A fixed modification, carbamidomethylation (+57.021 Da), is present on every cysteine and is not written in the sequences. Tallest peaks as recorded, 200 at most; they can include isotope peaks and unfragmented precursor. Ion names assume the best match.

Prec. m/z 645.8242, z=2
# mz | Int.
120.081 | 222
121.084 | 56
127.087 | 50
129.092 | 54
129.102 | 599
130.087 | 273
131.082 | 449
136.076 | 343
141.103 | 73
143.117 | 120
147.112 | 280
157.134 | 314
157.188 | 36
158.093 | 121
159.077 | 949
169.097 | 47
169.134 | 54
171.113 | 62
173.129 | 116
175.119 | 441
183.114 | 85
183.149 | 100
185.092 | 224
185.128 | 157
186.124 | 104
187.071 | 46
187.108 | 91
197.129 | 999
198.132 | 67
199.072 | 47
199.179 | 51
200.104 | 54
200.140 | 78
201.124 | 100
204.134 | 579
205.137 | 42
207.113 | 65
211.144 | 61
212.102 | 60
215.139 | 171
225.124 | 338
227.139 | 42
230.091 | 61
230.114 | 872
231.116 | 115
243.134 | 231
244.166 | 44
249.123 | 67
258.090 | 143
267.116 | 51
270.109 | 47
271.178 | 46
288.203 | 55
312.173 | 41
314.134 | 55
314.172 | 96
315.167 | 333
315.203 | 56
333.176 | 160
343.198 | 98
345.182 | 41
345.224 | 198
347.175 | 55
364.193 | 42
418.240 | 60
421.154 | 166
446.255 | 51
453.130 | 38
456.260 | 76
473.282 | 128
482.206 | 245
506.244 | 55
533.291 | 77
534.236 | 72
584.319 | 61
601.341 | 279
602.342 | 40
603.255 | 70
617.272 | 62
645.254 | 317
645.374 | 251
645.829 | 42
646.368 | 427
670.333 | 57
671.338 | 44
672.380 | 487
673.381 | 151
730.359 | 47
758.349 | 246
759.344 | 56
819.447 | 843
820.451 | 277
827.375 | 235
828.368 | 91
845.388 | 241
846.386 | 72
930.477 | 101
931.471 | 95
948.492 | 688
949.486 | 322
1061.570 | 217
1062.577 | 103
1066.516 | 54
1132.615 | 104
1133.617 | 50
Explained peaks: 197.129 a2; 129.102 y1-H2O; 204.134 y2; 136.076 immonium Y; 225.124 b2; 315.167 y3-H2O; 147.112 y1; 130.087 y1-NH3; 758.349 b6; 482.206 b4; 845.388 b7; 827.375 b7-H2O; 421.154 PCY internal; 333.176 y3; 186.124 y2-H2O; 187.108 y2-NH3; 533.291 y5; 534.236 PCYI internal; 846.386 b7 iso1; 198.132 a2 iso1; 207.113 b2-H2O; 1066.516 y9; 446.255 y4; 730.359 a6; 205.137 y2 iso1
Best hit: (+26)-PTPCYISIEGK [low]; or (+26)-PTPCYLSIEGK [low]
Observed mass: 1289.634 Da

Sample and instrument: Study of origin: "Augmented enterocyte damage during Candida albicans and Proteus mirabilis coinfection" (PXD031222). The study's record names Candida albicans and Proteus mirabilis HI4320. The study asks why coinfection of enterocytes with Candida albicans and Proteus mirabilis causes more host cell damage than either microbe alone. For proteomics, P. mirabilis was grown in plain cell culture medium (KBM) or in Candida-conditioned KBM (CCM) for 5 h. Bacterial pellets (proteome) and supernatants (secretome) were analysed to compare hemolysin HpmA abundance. Sample conditions: strain: HI4320; medium: KBM cell culture medium; treatment: none (unconditioned medium); time: 5 h. Proteins were cut into peptides with trypsin. Analysis was carried out on Q Exactive HF.